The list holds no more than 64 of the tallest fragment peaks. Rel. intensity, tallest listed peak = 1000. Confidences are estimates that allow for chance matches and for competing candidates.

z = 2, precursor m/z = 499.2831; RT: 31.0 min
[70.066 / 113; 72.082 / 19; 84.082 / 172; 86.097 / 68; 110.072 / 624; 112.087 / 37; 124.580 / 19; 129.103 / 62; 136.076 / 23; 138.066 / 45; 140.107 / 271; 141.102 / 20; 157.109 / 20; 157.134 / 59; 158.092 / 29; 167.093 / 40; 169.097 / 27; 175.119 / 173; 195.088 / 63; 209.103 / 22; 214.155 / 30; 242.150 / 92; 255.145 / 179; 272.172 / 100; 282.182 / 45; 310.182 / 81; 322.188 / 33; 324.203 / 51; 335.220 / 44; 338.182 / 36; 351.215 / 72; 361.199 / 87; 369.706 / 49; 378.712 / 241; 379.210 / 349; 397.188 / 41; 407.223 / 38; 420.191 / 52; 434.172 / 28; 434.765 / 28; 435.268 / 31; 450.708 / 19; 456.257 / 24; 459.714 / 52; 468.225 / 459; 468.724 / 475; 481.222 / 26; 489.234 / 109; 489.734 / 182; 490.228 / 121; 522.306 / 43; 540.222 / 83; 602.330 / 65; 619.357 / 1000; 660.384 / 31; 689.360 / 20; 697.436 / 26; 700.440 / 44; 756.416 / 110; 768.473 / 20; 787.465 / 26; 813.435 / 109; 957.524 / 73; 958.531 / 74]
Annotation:
175.119	y1+
338.182	y2+
522.306	y3+
619.357	y4+
310.182	y4++
756.416	y5+
378.712	y5++
813.435	y6+
407.223	y6++
242.150	b2+
379.210	b3+
660.384	b5+
157.109	y1-H2O+
158.092	y1-NH3+
602.330	y4-NH3+
361.199	b3-H2O+
157.134	a1+
214.155	a2+
351.215	a3+
167.093	int. GH-CO
195.088	int. GH
282.182	int. PK[Propionyl]
70.066	immonium P
110.072	immonium H
112.087	immonium R-NH3
136.076	immonium Y
ID: K[Propionyl]GHPK[Propionyl]YR
Probability: 85%
Competing matches: another sequence or form (confidence 15%)
Monoisotopic mass: 996.5505 Da; Precursor error: +1.1 ppm; Matched intensity: 53%; Protein match: Core histone macro-H2A.1 (MACROH2A1, O75367); Residues: 34-40; Protein's organism: Homo sapiens; Stretches of unproven order: none

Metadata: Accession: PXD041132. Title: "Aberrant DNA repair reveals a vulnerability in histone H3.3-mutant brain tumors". The sample was sourced from Homo sapiens. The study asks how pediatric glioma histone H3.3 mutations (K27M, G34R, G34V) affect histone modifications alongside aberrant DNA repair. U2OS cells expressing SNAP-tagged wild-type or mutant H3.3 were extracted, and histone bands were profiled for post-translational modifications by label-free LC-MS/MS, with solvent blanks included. Sample conditions: strain: U2OS; material: cells (histone gel bands from total extract). The protein sample was treated with trypsin for digestion. Instrument: Q Exactive HF, HCD.